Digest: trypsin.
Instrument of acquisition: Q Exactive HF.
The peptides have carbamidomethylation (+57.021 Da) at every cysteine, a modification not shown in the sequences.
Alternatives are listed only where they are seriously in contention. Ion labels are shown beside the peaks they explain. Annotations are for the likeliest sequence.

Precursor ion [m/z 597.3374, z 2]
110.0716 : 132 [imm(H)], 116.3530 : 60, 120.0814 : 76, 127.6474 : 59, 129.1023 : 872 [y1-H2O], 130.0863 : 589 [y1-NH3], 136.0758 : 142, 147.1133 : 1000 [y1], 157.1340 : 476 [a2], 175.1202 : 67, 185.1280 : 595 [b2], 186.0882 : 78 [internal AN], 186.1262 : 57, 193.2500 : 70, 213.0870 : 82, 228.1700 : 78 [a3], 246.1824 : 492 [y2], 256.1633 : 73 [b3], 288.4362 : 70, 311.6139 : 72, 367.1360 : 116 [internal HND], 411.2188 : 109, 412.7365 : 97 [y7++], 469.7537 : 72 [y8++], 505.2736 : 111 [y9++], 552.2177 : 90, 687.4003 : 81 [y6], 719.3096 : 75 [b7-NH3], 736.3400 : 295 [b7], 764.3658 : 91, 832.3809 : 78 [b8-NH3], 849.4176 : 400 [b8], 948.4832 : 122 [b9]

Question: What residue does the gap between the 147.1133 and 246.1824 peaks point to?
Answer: Peak-to-peak difference 99.0691; matches valine (V), residue mass 99.0684.

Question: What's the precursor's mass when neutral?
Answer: From (m/z − 1.00728) × 2 we get 1192.660 Da.

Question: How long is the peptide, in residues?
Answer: The peptide is 11 residues long.

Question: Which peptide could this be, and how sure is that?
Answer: ALANHNDLVVK, 0.99

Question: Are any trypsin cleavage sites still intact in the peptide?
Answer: There are none.

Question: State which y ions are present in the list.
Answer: y1, y2, y6, y7, y8 and y9.

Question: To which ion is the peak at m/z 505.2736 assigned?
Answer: Ion y9++ is the peak at m/z 505.2736: the last 9 residues (ANHNDLVVK), charge 2+.